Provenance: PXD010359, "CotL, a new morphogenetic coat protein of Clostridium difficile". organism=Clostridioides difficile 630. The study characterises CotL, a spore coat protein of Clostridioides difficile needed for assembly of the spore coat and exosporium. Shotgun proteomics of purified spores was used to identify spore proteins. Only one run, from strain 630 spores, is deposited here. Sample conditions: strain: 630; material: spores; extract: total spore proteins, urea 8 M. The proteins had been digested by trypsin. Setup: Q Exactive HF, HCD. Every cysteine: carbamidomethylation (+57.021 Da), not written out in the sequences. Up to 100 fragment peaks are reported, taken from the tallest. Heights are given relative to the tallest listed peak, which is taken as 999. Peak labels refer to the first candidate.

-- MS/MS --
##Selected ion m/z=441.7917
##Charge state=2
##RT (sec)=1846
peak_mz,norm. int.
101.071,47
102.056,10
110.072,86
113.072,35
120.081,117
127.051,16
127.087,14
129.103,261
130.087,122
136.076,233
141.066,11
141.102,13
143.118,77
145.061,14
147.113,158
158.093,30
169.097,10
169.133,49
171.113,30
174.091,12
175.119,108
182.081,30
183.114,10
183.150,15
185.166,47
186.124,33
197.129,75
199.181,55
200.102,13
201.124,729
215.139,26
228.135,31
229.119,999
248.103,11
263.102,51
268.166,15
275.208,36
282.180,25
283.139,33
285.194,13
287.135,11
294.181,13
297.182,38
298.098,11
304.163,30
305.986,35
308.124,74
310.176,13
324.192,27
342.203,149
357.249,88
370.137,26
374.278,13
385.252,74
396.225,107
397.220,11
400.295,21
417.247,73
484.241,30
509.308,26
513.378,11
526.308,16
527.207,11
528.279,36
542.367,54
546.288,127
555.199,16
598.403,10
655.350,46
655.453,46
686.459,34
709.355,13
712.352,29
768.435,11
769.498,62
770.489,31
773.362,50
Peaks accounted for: no assignments
Likeliest peptide: no confident match
Observed mass: 881.569 Da